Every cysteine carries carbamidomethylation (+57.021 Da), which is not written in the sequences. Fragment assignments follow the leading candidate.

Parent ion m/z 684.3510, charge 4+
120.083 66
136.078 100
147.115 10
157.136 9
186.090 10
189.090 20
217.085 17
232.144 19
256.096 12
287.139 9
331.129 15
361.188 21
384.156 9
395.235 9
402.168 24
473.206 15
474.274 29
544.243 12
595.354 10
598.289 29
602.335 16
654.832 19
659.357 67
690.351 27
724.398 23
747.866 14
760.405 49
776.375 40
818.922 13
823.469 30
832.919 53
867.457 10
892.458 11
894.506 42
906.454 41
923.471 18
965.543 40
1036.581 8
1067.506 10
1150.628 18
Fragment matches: 136.078: immonium Y, 659.357: y6, 120.083: immonium F, 832.919: b15^2, 760.405: y7, 906.454: b16^2, 776.375: b14^2, 598.289: b10^2, 474.274: y4, 690.351: b12^2, 361.188: y3, 232.144: y2, 654.832: b11^2, 923.471: y8, 602.335: y5, 747.866: b13^2, 186.090: internal GQ, 1067.506: b9, 287.139: internal TGQ
Call: GMLVDREEHQIAN[+0.9840]GLFYTGQLEGR (99%)
Calculated mass: 2733.3181 Da
Precursor error: +20.8 ppm
Matched intensity: 64%
Cleavages seen: 14 of 23
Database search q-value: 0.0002
Protein's organism: Brochothrix thermosphacta
Neutral mass: 2733.375 Da
Order taken from the database: G1-H9, G23-R24

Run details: Recorded for this sample: material: bacterial cells; medium: meat simulation medium; time: exponential growth phase. Digested with trypsin. Fragmentation: HCD; instrument: Q Exactive HF-X.